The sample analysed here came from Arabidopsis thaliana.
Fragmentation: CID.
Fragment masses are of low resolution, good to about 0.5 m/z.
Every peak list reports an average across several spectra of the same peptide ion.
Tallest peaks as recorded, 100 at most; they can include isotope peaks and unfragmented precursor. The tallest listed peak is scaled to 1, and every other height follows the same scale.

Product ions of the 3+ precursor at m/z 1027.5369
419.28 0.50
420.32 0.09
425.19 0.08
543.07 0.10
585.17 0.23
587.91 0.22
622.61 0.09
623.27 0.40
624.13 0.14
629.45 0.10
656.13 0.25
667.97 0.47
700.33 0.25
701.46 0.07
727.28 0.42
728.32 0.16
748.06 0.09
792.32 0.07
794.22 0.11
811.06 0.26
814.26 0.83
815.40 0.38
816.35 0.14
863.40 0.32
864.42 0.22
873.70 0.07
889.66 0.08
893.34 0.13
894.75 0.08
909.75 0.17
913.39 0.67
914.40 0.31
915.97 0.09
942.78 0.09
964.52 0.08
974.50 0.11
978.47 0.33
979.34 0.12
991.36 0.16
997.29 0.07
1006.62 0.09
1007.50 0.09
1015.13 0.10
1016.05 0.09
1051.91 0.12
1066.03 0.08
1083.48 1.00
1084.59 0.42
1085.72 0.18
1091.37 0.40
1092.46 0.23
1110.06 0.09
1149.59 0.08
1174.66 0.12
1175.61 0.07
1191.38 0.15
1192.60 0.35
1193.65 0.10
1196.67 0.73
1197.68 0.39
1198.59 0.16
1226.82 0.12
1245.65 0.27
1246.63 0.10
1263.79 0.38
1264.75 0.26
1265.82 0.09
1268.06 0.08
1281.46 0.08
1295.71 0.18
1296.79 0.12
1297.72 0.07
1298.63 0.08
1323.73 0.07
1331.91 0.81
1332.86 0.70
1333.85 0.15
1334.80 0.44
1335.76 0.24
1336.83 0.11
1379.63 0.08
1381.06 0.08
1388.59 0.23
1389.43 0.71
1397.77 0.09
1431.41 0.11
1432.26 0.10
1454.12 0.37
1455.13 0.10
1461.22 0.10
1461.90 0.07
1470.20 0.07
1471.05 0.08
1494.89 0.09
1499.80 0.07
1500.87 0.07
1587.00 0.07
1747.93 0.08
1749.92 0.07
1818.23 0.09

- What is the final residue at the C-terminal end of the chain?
  Arginine, i.e. R.

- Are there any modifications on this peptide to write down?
  Yes, it has an iTRAQ 8-plex tag on the N-terminus, carbamidomethylation on C11 and carbamidomethylation on C23.

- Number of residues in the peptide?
  Peptide length = 26 residues.

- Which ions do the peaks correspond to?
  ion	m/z
b1	419.28
b1 iso1	420.32
y3	425.19
y4	585.17
b3	629.45
y5	656.13
b10++	667.97
b4	700.33
b4 iso1	701.46
y6	727.28
y6 iso1	728.32
y15++	794.22
b13-H2O++	811.06
y7	814.26
y7 iso1	815.40
b5	863.40
b5 iso1	864.42
y16++	873.70
b14++	893.34
y17++	909.75
y8	913.39
y8 iso1	914.40
b15++	942.78
b6	978.47
b6 iso1	979.34
y20++	1051.91
y10	1083.48
b7	1091.37
b7 iso1	1092.46
b8-H2O	1174.66
y22++	1191.38
b8	1192.60
b8 iso1	1193.65
y11	1196.67
y11 iso1	1197.68
y23++	1226.82
b9-H2O	1245.65
b9	1263.79
b9 iso1	1264.75
y12	1295.71
y12 iso1	1296.79
y25++	1331.91
b10	1334.80
b10 iso1	1335.76
b25++	1454.12
b11	1494.89
y14	1499.80
y14 iso1	1500.87
y15	1587.00

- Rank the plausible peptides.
  #1 (itraq8)-NPLAYDITAAC(cam)SGFVLGLVSAAC(cam)HIR, confident, 99%

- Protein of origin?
  Beta-ketoacyl-[acyl-carrier-protein] synthase III, chloroplastic (At1g62640, P49243), residues 169 to 194.

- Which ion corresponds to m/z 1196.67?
  The ion observed at m/z 1196.67 is y11. It represents the last 11 residues (LGLVSAACHIR), charge 1+.

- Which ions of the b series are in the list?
  b1, b3, b4, b5, b6, b7, b8, b9, b10, b11, b14, b15 and b25.

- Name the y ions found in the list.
  y3, y4, y5, y6, y7, y8, y10, y11, y12, y14, y15, y16, y17, y20, y22, y23 and y25.